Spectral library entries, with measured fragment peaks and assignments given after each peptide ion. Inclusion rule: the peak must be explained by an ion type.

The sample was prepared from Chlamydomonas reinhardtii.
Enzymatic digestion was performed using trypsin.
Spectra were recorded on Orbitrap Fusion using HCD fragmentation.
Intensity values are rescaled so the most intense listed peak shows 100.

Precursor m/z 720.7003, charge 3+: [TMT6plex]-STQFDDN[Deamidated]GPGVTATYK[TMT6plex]
155.082	14	internal GP
173.092	13	internal TA
230.170	18	tag ion
254.150	8	internal PGV
376.276	37	y1+
533.310	9	y8++
539.340	44	y2+
546.310	24	b3+
640.388	59	y3+
693.382	23	b4+
711.426	49	y4+
794.468	13	y5-H2O+
808.408	26	b5+
812.474	100	y5+
911.542	6	y6+
923.433	60	b6+
1038.456	29	b7+
1067.486	11	a8+
1077.468	16	b8-H2O+
1095.482	77	b8+
1249.555	25	b10+
1348.626	6	b11+
Match confidence: secure

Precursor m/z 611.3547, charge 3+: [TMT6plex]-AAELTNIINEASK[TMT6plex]
216.097	8	internal TN
230.170	16	tag ion
376.276	32	y1+
463.308	42	y2+
501.287	17	b3+
534.345	39	y3+
614.374	31	b4+
663.389	18	y4+
697.412	15	b5-H2O+
715.423	17	b5+
760.403	11	y5-NH3+
777.431	71	y5+
801.462	7	a6+
811.450	13	b6-H2O+
829.462	100	b6+
890.518	18	y6+
942.545	43	b7+
Match confidence: secure

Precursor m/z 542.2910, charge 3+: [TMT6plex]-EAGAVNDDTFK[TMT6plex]
120.081	11	Imm-F
230.077	8	internal ND
230.170	23	tag ion
376.276	67	y1+
487.272	21	b3+
523.345	66	y2+
530.315	16	a4+
558.308	100	b4+
624.393	28	y3+
629.386	7	a5+
657.378	48	b5+
739.422	15	y4+
771.423	12	b6+
836.445	7	y5-H2O+
854.448	9	y5+
886.459	10	b7+
1001.471	10	b8+
Match confidence: secure

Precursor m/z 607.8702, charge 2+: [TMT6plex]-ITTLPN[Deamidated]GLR
175.119	30	y1+
230.171	54	tag ion
288.203	17	y2+
315.259	15	a1+
343.254	27	b1+
345.225	100	y3+
444.302	9	b2+
460.252	10	y4+
540.281	11	y5-NH3+
545.354	28	b3+
557.304	13	y5+
599.362	11	p-NH3++
658.437	46	b4+
870.516	64	b6+
872.484	32	y8+
927.535	14	b7+
Match confidence: secure